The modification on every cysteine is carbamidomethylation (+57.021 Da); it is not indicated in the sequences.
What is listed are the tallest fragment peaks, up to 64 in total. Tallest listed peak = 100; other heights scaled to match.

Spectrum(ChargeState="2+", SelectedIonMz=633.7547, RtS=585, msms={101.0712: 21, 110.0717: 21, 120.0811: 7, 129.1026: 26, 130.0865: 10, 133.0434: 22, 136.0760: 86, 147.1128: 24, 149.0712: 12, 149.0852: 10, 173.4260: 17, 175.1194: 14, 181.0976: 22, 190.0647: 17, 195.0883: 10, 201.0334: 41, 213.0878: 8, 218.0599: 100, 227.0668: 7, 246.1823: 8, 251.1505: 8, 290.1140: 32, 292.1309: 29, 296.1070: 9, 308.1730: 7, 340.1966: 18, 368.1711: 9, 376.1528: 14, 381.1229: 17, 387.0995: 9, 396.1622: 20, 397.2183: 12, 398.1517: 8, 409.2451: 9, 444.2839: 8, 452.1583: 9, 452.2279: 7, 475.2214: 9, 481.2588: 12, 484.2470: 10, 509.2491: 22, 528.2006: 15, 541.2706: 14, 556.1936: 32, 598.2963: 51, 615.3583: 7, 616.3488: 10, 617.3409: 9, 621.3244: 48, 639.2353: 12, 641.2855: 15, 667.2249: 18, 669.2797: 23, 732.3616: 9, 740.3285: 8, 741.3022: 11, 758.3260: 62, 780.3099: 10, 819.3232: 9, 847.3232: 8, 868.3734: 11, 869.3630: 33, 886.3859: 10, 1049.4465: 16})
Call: GCYQCGGSGHLA (almost certain, 99%)
Elemental formula: C50H75N17O18S2 | Mass error: +2.5 ppm | Explained intensity: 49% | Bond coverage: 8 of 11 | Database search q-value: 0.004 | Observed mass: 1265.495 Da | Cleavage: one end was not made by the enzyme | Order taken from the database: G1-C2, H10-A12
Fragment matches:
* 101.0712 = Imm-Q
* 110.0717 = Imm-H
* 133.0434 = Imm-C(cam)
* 136.0760 = Imm-Y
* 190.0647 = a2
* 195.0883 = int GH
* 218.0599 = b2
* 251.1505 = int HL
* 292.1309 = int YQ
* 308.1730 = int GHL
* 340.1966 = y3
* 381.1229 = b3
* 397.2183 = y4
* 452.1583 = int CYQ
* 484.2470 = y5
* 541.2706 = y6
* 598.2963 = y7
* 758.3260 = y8
* 868.3734 = y9-18
* 869.3630 = y9-17
* 886.3859 = y9
* 1049.4465 = y10

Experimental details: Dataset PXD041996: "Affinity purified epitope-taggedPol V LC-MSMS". The specimen is from Arabidopsis thaliana. Recorded for this sample: strain: T87 cell line; material: cultured cells; genotype: stably expressing 3xFLAG-10xHis-NRPE1 and GFP; extract: anti-FLAG affinity purified Pol V complex; medium: JPL3 medium. Proteolysis was carried out with trypsin. Which instrument and fragmentation? Q Exactive and HCD.